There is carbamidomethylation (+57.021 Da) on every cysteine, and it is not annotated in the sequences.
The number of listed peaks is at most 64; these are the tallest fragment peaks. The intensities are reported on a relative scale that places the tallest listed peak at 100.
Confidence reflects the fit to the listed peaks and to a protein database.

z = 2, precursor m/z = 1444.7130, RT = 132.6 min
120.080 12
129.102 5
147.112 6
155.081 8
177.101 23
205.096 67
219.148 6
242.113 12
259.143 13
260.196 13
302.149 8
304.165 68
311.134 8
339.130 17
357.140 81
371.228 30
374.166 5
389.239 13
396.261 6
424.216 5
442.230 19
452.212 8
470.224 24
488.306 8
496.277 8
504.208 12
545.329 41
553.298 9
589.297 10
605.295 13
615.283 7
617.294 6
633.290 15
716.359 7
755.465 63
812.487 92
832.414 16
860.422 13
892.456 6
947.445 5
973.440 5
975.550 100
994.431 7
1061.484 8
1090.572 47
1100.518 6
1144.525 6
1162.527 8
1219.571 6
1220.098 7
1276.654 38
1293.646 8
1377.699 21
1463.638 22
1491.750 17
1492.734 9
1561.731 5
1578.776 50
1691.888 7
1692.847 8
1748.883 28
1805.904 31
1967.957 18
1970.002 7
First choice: GFVFPGSDIYGGLSNTWDYGPLGVELK
Confidence in the match: 99%
Molecular formula: C136H194N30O40; Matched intensity: 74%; Protein: Glycine--tRNA ligase (glyQS, P67034); Position in protein: 16-42; Organism: Staphylococcus aureus; Measured neutral mass: 2887.411 Da; Order not fixed by the main ion series: G1-F2, F4-Y10, G12-L13, P21-L22
Annotated peaks: 120.080 immonium F, 129.102 y1-H2O, 147.112 y1, 155.081 int PG, 177.101 a2, 205.096 b2, 242.113 int PGS, 260.196 y2, 302.149 int FPG, 304.165 b3, 357.140 int PGSD, 371.228 y3-H2O, 389.239 y3, 470.224 int PGSDI, 488.306 y4, 496.277 int PLGVE, 545.329 y5, 633.290 int PGSDIY, 755.465 y7, 812.487 y8, 975.550 y9, 1090.572 y10, 1276.654 y11, 1377.699 y12, 1491.750 y13, 1578.776 y14, 1748.883 y16, 1805.904 y17

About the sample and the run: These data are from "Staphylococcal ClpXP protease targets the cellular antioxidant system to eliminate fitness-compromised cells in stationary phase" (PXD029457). Organism(s): Staphylococcus aureus. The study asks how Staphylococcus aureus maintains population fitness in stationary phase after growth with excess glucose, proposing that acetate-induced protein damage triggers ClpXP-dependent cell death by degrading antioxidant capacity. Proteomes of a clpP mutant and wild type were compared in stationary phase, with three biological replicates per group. Proteolysis: trypsin. MS instrument: Orbitrap Fusion Lumos.